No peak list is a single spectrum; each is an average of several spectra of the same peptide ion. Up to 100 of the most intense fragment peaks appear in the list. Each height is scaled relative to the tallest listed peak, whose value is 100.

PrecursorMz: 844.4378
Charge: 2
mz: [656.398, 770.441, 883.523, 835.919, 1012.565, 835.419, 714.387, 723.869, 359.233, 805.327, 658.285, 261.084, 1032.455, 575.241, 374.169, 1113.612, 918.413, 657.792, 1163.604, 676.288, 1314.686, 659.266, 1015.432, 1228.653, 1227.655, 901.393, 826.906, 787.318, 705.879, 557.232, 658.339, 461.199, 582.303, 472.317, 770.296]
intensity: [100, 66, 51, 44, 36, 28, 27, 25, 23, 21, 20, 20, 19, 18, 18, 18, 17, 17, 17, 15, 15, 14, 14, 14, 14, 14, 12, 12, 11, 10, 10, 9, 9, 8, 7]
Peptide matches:
1. MELSNTELNPSIALR (99%)
Monoisotopic mass: 1686.8611 Da | Share of listed intensity explained: 87% | Stretches of unproven order: M1-E2, P10-S11, A13-R15
Peak identities:
656.398  y6
770.441  y7
883.523  y8
835.919  p-NH3²⁺
1012.565  y9
835.419  p-H2O²⁺
714.387  y13²⁺
359.233  y3
805.327  b7
658.285  b6-H2O
261.084  b2
1032.455  b9
575.241  b5
374.169  b3
1113.612  y10
918.413  b8
676.288  b6
1314.686  y12
659.266  b6-NH3
1015.432  b9-NH3
1228.653  y11 13C
1227.655  y11
901.393  b8-NH3
787.318  b7-H2O
705.879  y13-NH3²⁺
557.232  b5-H2O
461.199  b4
472.317  y4

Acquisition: Organism: Zea mays. Note that fragmentation was by CID.